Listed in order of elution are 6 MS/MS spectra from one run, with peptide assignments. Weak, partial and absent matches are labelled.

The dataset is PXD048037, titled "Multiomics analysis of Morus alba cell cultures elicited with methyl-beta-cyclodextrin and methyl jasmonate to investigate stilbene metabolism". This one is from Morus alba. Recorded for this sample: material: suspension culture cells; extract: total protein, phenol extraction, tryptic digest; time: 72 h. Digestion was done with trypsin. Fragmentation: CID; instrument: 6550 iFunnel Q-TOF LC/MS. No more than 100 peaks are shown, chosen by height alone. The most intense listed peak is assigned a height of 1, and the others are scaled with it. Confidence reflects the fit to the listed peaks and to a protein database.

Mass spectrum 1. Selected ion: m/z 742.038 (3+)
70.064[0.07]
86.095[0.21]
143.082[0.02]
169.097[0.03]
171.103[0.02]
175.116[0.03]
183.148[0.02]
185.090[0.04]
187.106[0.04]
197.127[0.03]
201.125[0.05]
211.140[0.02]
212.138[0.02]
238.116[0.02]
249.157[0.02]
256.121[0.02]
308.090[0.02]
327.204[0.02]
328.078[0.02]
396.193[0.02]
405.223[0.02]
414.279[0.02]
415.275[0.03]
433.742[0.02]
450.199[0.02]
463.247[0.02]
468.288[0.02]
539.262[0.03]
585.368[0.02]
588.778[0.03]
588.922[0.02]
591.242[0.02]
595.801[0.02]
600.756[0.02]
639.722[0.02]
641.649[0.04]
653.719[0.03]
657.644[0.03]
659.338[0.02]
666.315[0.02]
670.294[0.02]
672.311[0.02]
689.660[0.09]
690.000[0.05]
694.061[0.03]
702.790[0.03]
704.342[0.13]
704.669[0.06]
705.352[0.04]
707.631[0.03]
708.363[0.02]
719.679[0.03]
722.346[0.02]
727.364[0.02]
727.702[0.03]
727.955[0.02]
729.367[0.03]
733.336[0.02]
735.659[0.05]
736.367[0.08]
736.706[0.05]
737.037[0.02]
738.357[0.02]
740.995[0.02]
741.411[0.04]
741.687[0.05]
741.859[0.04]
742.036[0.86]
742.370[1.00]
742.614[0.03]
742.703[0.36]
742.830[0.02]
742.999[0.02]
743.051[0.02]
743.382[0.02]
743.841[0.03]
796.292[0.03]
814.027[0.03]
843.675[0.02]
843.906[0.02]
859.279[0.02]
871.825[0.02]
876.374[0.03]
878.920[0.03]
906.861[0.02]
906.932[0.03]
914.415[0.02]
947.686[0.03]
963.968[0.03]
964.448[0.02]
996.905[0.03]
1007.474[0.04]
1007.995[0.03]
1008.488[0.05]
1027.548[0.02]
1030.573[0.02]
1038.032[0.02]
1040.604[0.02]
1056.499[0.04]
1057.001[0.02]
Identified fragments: no ion series assigned
Proposed peptide: unknown

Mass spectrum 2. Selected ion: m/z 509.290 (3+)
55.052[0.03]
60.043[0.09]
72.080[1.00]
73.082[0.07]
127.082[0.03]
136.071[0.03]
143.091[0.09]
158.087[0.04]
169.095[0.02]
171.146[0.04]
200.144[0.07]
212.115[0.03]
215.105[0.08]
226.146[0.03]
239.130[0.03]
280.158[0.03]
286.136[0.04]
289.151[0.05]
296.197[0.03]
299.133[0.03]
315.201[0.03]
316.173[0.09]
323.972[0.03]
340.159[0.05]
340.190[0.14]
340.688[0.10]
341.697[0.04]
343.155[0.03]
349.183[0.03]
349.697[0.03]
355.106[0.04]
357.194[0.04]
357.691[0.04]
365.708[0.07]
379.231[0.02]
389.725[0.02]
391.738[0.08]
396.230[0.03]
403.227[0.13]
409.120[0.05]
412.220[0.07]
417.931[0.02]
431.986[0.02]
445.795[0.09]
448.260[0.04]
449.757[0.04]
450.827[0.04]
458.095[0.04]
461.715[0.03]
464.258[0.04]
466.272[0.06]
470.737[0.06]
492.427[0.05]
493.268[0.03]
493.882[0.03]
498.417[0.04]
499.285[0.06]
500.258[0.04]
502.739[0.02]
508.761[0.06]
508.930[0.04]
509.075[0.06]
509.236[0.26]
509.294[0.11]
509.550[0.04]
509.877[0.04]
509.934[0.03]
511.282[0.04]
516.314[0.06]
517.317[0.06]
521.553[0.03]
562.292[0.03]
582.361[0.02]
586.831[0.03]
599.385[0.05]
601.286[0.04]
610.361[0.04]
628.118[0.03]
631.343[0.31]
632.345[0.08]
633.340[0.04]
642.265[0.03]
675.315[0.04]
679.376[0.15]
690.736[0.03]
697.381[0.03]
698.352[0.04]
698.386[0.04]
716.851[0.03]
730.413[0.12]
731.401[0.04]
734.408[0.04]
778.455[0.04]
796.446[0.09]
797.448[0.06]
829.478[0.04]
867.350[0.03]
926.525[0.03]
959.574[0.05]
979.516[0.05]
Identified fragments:
403.227 y_3 +T[+27.9949]VR
516.314 y_4 +L
631.343 y_5 +D
316.173 y_5(2+)
730.413 y_6 +V
365.708 y_6(2+)
829.478 y_7 +V
511.282 b_5
610.361 b_6 +V
697.381 b_7 +S
796.446 b_8 +V
499.285 y_4-NH3
357.194 y_6-NH3(2+)
449.757 y_8-H2O(2+)
379.231 b_4-H2O
493.268 b_5-H2O
679.376 b_7-H2O
778.455 b_8-H2O
582.361 a_6
412.220 internal-PTVN
60.043 immonium S
72.080 immonium V
73.082 immonium V M+1
632.345 y_5 M+1
797.448 b_8 M+1
Proposed peptide: VPTVNVSVVDLT[+27.9949]VR (prob. 0.85); else anything else (prob. 0.15)
PTMs: formylation on T12; Formula: C67H116N18O22; Theoretical neutral mass: 1524.8512 Da; Protein match: glyceraldehyde-3-phosphate dehydrogenase (phosphorylating) (g3pdh, A0A1S6PVK8)

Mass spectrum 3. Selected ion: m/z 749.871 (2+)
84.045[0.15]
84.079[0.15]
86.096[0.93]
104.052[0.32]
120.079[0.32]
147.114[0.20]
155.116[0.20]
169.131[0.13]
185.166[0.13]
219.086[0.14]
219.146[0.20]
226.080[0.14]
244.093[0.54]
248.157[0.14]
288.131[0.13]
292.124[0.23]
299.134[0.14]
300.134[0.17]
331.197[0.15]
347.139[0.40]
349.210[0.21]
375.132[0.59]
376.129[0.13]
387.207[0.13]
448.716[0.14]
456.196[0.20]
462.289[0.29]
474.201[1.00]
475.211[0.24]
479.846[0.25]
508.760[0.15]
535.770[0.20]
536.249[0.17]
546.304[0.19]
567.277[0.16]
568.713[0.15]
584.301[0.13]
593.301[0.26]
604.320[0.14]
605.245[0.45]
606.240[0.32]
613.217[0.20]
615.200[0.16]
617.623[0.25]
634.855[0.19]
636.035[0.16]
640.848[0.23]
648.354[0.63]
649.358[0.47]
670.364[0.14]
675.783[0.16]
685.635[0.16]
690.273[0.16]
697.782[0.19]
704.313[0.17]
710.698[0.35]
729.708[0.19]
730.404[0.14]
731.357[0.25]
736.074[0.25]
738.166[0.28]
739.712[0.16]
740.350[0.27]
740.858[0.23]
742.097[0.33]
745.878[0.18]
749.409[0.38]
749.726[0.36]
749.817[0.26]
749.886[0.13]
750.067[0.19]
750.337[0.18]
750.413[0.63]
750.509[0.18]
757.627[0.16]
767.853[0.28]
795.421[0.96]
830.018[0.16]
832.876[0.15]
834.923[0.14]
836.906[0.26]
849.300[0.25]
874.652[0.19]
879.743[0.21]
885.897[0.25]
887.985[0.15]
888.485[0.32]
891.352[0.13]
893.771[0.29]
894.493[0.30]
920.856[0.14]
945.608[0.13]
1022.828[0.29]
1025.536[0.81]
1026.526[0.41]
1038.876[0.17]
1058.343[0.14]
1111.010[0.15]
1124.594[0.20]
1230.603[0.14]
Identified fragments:
147.114 y_1 +K
248.157 y_2 +T
349.210 y_3 +T
462.289 y_4 +I
648.354 y_6 +GE
795.421 y_7 +F
894.493 y_8 +V
1025.536 y_9 +M
1124.594 y_10 +V
244.093 b_2 +[+27.9949]-TN
375.132 b_3 +M
474.201 b_4 +V
605.245 b_5 +M
704.313 b_6 +V
331.197 y_3-H2O
226.080 b_2-H2O
456.196 b_4-H2O
347.139 a_3
84.045 immonium E-H2O
86.096 immonium L/I
104.052 immonium M
120.079 immonium F
649.358 y_6 M+1
Proposed peptide: [+27.9949]-TNMVMVFGEITTK (prob. 0.90)
PTMs: formylation on the N-terminus; Formula: C65H107N15O21S2; Theoretical neutral mass: 1497.7207 Da

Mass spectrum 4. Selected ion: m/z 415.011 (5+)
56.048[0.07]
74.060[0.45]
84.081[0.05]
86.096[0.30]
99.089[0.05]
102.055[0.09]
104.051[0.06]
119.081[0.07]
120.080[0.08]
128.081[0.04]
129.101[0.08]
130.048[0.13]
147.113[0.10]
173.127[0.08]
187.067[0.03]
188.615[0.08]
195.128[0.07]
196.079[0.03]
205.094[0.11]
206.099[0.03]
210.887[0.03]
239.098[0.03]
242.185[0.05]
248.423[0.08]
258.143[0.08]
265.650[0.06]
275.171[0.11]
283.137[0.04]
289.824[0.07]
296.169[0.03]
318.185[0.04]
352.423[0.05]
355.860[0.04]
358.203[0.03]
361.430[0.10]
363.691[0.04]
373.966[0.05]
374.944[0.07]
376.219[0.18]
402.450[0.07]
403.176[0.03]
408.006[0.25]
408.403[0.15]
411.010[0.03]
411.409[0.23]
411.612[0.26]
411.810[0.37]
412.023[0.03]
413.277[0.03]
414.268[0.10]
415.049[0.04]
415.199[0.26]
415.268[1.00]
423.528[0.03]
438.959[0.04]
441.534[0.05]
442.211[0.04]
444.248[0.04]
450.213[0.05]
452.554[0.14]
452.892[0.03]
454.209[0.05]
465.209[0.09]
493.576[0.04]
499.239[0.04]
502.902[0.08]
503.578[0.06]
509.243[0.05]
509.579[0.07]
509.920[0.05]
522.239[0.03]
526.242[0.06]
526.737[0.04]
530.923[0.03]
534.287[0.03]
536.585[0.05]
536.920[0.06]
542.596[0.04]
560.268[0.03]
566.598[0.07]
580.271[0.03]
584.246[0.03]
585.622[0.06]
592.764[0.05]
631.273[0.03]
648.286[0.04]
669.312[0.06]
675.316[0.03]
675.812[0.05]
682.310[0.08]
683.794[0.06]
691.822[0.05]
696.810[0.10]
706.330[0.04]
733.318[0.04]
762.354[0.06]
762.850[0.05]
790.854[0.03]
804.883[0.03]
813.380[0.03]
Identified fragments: no ion series assigned
Proposed peptide: no peptide assigned

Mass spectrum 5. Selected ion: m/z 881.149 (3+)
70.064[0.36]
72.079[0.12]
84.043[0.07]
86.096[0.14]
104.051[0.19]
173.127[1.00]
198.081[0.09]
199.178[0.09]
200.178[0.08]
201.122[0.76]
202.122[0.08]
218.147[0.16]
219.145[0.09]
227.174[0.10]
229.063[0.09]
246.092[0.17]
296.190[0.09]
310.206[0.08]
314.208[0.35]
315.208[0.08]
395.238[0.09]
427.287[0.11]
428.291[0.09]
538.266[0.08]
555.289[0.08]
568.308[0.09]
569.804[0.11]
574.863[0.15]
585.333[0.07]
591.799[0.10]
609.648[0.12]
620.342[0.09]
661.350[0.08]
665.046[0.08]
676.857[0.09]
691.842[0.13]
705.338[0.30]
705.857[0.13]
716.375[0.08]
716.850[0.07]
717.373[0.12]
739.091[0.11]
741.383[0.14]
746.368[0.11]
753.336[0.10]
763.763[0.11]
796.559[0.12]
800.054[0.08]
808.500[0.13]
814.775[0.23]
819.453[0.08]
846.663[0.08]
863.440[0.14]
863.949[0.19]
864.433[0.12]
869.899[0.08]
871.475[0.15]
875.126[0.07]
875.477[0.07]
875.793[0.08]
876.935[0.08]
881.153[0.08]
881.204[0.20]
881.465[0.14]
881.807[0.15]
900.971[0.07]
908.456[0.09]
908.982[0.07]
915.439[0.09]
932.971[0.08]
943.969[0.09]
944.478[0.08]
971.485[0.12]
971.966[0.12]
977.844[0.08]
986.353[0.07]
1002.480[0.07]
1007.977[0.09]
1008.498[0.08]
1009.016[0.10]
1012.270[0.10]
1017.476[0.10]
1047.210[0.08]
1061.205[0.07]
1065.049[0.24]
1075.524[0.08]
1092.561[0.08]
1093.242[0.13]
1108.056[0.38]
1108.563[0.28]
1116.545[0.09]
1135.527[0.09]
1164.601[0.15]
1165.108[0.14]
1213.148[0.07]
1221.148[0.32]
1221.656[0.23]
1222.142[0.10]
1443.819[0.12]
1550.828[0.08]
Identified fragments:
218.147 y_2 +AK
661.350 y_6
871.475 y_8 +PL
1008.498 y_9 +D[+21.9819]
908.456 y_17(2+)
943.969 y_18(2+) +A
1108.056 y_21(2+) +SIQ
1164.601 y_22(2+) +L
1221.148 y_23(2+) +L
201.122 b_2 +TV
314.208 b_3 +L
427.287 b_4 +L
296.190 b_3-H2O
808.500 b_8-H2O
173.127 a_2
875.126 precursor-H2O(3+)
875.477 precursor-NH3(3+)
70.064 immonium P
72.079 immonium V
84.043 immonium E-H2O
86.096 immonium L/I
315.208 b_3 M+1
944.478 y_18(2+) M+1
1108.563 y_21(2+) M+1
1165.108 y_22(2+) M+1
1221.656 y_23(2+) M+1
Proposed peptide: TVLLSIQALLSAPNPDDPLSENIAK, carrying a sodium ion in place of a proton (+21.982 Da) at an undetermined site (prob. 0.40); else anything else (prob. 0.60)

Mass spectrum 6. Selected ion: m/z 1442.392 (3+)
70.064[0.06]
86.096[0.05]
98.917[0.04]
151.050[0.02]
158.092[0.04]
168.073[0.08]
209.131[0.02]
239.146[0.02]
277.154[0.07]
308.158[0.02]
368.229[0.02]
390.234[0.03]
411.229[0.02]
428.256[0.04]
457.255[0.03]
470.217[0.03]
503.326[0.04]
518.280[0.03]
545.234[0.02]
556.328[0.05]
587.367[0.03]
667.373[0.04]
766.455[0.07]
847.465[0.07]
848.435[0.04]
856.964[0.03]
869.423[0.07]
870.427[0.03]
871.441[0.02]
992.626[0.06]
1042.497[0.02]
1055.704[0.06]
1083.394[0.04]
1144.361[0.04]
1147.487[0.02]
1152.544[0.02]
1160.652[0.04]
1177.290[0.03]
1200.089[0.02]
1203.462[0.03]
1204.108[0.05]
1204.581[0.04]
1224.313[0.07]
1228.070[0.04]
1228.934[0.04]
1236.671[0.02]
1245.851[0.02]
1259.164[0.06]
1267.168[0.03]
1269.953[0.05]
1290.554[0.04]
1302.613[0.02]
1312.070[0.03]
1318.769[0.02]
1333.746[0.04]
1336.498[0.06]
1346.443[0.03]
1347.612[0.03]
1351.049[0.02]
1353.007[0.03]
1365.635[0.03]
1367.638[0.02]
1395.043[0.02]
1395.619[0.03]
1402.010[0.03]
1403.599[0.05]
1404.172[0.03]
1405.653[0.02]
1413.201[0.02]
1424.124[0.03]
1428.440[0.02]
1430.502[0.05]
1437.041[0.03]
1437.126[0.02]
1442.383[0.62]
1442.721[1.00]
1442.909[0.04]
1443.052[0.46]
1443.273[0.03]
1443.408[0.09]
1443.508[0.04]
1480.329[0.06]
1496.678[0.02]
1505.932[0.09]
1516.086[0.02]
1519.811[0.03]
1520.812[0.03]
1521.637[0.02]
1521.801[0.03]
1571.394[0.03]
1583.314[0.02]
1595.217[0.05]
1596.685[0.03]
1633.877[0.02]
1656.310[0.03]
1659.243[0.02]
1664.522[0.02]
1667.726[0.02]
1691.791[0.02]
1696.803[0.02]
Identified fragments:
428.256 y_4
556.328 y_5 +Q
766.455 y_7 +PL
992.626 y_9 +LI
1236.671 y_11 +ED
1333.746 y_12 +P
667.373 y_12(2+)
1519.811 y_13 +W
277.154 b_2 +LY
390.234 b_3 +I
869.423 b_7
1152.544 b_10 +PAD
1496.678 b_25(2+)
158.092 y_1-NH3
411.229 y_4-NH3
1442.383 precursor(3+)
70.064 immonium P
86.096 immonium L/I
870.427 b_7 M+1
1442.721 precursor(3+) M+1
1443.052 precursor(3+) M+2
1520.812 y_13 M+1
Proposed peptide: LYIQTLDPADEDKFDFDILDTTTIWPEDLIPLQPVGR and a sodium ion in place of a proton (+21.982 Da), position not fixed by the fragments (prob. 0.40); else anything else (prob. 0.60)